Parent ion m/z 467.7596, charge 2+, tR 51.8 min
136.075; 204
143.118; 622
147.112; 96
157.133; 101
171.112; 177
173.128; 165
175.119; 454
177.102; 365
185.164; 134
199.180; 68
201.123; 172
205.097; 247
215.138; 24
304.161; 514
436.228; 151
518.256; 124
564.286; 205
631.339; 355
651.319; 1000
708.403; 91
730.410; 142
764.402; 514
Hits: {"GILSM(ox)IER": "fairly confident, 90%"}
Formula: C39H71N11O13S; Calculated mass: 933.4954 Da; Bonds covered: 6 of 7; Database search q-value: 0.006; Source protein: IQ domain-containing protein H (IQCH, Q86VS3); Protein positions: 170-177; Organism: Homo sapiens; Precursor neutral mass: 933.505 Da; Order taken from the database: G1-I2
Identified fragments: [(651.32, "y(5)"), (143.12, "a(2)"), (304.16, "y(2)"), (764.40, "y(6)"), (175.12, "y(1)"), (631.34, "b(6)"), (564.29, "y(4)"), (171.11, "b(2)"), (201.12, "int(LS)"), (173.13, "int(LS-CO)"), (518.26, "b(5)")]

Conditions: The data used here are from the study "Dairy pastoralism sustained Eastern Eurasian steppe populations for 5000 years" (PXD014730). The sample derives from Homo sapiens. Experimental condition: material: dental calculus; extract: demineralized, SP3 protein extraction. Protease for the digest: trypsin. Data were collected on Q Exactive.